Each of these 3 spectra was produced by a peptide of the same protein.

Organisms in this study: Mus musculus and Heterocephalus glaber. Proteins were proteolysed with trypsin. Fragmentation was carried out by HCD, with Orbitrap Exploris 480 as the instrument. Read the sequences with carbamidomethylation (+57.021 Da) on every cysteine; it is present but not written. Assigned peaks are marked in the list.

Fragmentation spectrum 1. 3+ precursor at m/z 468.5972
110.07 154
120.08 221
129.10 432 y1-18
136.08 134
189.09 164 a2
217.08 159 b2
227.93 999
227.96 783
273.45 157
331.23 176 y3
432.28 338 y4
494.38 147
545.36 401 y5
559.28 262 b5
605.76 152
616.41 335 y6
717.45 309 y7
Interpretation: SEKDVQTALTLAK
Probability correct: 99%

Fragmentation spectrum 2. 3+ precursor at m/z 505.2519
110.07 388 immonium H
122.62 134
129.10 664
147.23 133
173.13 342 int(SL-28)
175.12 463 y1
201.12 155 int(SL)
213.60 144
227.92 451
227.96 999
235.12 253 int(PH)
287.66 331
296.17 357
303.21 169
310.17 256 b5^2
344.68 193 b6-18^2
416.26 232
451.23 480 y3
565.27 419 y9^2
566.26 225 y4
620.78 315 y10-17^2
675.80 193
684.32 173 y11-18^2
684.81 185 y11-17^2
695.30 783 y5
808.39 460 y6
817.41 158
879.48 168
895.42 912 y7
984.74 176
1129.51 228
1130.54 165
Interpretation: KQQPHSLEDFQ(+0.98)R
Probability correct: 98%

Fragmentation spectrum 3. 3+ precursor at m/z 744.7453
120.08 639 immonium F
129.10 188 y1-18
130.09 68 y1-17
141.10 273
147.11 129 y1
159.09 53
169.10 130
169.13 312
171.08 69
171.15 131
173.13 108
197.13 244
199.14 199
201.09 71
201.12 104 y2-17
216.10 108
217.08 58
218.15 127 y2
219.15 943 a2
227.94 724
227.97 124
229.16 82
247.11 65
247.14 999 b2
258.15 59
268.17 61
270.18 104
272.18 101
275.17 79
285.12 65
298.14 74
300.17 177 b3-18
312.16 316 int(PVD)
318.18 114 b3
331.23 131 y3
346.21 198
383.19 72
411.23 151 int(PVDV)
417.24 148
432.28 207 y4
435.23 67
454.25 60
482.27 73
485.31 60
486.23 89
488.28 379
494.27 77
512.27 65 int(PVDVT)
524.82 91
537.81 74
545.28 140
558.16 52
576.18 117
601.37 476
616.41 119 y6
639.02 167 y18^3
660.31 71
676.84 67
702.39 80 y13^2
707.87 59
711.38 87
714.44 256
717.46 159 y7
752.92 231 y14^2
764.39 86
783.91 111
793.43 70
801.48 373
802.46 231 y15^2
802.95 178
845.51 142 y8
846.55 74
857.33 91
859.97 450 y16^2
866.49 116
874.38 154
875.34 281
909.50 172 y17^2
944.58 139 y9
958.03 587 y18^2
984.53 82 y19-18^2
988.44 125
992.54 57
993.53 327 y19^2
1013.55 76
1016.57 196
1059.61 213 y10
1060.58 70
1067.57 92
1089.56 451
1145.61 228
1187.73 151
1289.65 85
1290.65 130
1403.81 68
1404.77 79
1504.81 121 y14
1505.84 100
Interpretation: VFAPVDVTSEKDVQTALTLAK
Probability correct: 99%

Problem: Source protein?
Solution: 3-hydroxyacyl-CoA dehydrogenase type-2 (Hsd17b10, G5BAY5, Heterocephalus glaber).

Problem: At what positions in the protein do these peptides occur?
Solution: VFAPVDVTSEKDVQTALTLAK (59-79), SEKDVQTALTLAK (67-79), KQQPHSLEDFQR (105-116).

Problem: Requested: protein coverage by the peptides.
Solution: The peptides include 33 of the 261 residues of the protein (13%).